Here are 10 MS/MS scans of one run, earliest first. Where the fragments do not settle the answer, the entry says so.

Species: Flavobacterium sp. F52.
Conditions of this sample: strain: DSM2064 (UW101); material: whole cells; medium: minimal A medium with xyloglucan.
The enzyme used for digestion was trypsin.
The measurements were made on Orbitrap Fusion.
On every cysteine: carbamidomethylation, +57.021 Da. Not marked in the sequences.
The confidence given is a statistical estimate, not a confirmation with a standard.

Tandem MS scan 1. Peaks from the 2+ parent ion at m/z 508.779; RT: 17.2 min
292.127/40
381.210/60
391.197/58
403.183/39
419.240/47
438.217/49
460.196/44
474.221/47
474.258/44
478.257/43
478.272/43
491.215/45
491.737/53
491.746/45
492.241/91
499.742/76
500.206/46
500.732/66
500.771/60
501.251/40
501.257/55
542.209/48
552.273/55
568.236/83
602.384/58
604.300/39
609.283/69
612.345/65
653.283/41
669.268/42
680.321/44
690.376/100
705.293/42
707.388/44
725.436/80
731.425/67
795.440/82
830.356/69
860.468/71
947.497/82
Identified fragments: 292.127: b2, 612.345: y5, 725.436: y6
Shortlist:
1) YQLHINTK 90%
Chemical formula: C46H73N13O13
Bonds covered: 2 of 7

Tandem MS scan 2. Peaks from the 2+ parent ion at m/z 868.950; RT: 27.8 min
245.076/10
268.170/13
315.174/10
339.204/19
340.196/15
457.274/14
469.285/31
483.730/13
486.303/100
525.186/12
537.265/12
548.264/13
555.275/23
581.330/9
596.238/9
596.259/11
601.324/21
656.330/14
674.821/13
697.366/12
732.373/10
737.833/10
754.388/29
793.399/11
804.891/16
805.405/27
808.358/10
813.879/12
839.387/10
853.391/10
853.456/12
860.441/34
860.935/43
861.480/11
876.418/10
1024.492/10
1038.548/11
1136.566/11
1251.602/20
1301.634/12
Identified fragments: 340.196: int. PNK, 469.285: y4-NH3, 483.730: b8^2+, 486.303: y4, 601.324: y5, 656.330: b6, 674.821: b12^2+, 754.388: y7-NH3, 860.441: prec-NH3^2+, 860.935: prec-NH3^2+ M+1, 1136.566: b10, 1251.602: b11
Shortlist:
1) RDEAIAFYGLDPNKK 90%
Chemical formula: C78H121N21O24
Bonds covered: 5 of 14
Source protein: UDP-N-acetylglucosamine--N-acetylmuramyl-(pentapeptide) pyrophosphoryl-undecaprenol N-acetylglucosamine transferase (murG, A0A444W1I2)
Residues: 178-192

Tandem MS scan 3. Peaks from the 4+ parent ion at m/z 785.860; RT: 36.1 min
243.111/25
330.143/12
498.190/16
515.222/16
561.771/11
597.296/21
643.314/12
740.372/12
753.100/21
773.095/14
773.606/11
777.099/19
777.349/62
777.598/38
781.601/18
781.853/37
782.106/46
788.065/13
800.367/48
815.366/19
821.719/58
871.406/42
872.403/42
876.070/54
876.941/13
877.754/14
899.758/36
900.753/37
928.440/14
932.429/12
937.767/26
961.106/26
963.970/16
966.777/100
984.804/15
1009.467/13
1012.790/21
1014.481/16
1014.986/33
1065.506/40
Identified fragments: 243.111: b2, 330.143: b3, 498.190: b5-NH3, 515.222: b5, 781.601: prec-NH3^4+, 781.853: prec-NH3^4+ M+1, 782.106: prec-NH3^4+ M+2, 815.366: y14^2+, 821.719: y22^3+, 876.070: y23^3+, 899.758: y24^3+, 928.440: y16^2+, 937.767: y25^3+, 963.970: y17^2+, 966.777: y26^3+, 1009.467: y27^3+, 1014.481: y18^2+, 1014.986: y18^2+ M+1
Shortlist:
1) NQSNAYGNYTTAILDRWHGEGSSNTMPR 90%
Chemical formula: C132H198N42O46S
Bonds covered: 10 of 27

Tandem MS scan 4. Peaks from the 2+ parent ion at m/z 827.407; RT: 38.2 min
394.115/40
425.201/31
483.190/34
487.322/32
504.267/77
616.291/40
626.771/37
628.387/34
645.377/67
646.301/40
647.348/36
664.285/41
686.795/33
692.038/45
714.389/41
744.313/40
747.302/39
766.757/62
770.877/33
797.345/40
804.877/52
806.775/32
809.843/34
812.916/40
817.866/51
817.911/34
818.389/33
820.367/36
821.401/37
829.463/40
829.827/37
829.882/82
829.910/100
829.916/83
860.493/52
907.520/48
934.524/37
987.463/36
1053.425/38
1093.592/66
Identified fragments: 487.322: y4, 747.302: b7, 770.877: y14^2+, 907.520: y8, 1093.592: y10
Shortlist:
1) LNDSMGEYVASQIVK 90%
Chemical formula: C71H116N18O25S
Bonds covered: 4 of 14

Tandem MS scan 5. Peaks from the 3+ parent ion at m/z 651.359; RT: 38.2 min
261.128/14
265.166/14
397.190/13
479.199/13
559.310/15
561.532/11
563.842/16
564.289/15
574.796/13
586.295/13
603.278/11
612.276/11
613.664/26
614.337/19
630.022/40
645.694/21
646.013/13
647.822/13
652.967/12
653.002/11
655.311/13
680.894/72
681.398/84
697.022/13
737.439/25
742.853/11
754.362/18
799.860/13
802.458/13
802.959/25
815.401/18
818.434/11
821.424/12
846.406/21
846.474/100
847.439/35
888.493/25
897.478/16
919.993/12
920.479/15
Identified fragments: 261.128: b2, 479.199: b4, 563.842: y9^2+, 613.664: y15^3+, 630.022: prec-CH4SO^3+, 680.894: y11^2+, 681.398: y11^2+ M+1, 737.439: y12^2+, 802.959: y13^2+, 846.474: y14^2+, 919.993: y15^2+
Shortlist:
1) IM[Oxidation]SMLPHRPPFLLIDR 90%
Chemical formula: C89H146N24O21S2
Bonds covered: 6 of 15
Source protein: Multifunctional fusion protein (lpxC, A0AAC9D2R4)
Residues: 328-343

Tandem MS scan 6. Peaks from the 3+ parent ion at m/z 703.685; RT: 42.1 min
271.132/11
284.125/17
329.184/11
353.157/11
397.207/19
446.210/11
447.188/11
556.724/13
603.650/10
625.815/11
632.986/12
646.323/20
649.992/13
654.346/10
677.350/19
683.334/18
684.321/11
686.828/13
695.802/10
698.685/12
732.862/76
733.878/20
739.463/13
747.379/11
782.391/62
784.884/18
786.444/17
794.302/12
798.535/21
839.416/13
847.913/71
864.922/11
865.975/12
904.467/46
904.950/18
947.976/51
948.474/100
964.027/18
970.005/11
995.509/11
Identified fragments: 284.125: b3-H2O, 329.184: y3-H2O, 397.207: b4-H2O, 625.815: y11^2+, 683.334: y12^2+, 732.862: y13^2+, 782.391: y14^2+, 839.416: y15-NH3^2+, 847.913: y15^2+, 904.467: y16^2+, 947.976: y17^2+, 948.474: y17^2+ M+1
Shortlist:
1) DVSLMVVDFAEKEEIGEAK 65%
2) DVSLMVVDFAEKEELGEAK 25%

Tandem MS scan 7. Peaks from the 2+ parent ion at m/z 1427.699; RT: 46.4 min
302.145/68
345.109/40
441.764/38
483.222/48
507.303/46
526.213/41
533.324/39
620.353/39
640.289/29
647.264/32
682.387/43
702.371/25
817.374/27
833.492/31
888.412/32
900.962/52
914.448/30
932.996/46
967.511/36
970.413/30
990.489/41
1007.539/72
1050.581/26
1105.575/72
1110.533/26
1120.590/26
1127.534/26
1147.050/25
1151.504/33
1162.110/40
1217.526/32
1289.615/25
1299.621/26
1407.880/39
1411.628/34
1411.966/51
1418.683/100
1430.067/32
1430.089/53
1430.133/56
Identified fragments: 833.492: y7, 1105.575: y20^2+, 1120.590: y10, 1162.110: y21^2+, 1418.683: prec-H2O^2+
Shortlist:
1) DWDDLHDNTPVIEAITGEITSPLFR 60%

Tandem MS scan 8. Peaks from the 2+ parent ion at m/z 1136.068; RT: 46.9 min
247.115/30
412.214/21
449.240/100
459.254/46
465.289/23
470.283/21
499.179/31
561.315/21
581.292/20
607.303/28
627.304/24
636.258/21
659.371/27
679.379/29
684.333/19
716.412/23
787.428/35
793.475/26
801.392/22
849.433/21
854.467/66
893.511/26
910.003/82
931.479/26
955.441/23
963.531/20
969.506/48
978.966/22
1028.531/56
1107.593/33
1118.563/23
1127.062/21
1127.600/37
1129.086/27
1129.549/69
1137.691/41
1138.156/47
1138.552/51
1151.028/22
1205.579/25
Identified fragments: 459.254: b4, 636.258: y6, 659.371: b6, 787.428: b7, 1127.062: prec-H2O^2+
Shortlist:
1) TPLFTVQGYVSTLLDGAMDDK 60%

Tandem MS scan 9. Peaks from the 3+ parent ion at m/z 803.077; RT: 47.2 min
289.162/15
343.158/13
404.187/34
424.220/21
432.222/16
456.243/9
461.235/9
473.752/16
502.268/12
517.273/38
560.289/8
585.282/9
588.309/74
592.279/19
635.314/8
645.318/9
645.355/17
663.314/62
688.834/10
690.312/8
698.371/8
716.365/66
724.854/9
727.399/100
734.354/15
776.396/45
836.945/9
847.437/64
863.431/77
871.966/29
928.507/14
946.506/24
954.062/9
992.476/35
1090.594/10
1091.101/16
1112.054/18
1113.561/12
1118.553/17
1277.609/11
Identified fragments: 289.162: y2, 343.158: int. IDN, 404.187: y3, 432.222: y7^2+, 461.235: int. IPSY, 517.273: y4, 588.309: y5, 592.279: int. PSYLM, 645.355: b6, 663.314: int. PSYLMA, 688.834: y12^2+, 716.365: y6, 776.396: b7, 847.437: b8, 863.431: y7, 992.476: y8, 1112.054: y20^2+, 1277.609: y11
Shortlist:
1) AIPSYLMAIAVGDIEFQAIDNR 99%
Chemical formula: C108H171N27O33S
Bonds covered: 13 of 21
Source protein: Aminopeptidase N (NU08_1148, A0A444W3V1)
Residues: 211-232

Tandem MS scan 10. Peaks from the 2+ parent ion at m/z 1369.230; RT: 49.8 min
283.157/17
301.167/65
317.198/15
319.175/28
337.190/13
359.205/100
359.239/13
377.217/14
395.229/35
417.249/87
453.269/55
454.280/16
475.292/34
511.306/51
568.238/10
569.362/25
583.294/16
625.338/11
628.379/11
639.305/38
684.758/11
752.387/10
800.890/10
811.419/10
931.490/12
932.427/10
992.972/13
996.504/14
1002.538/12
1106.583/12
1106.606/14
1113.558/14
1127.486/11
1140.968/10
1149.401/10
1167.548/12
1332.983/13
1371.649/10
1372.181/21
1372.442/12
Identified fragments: 639.305: y6, 752.387: y7
Shortlist:
1) TISVTLQEETSELKEVVVIGYGSQK 60%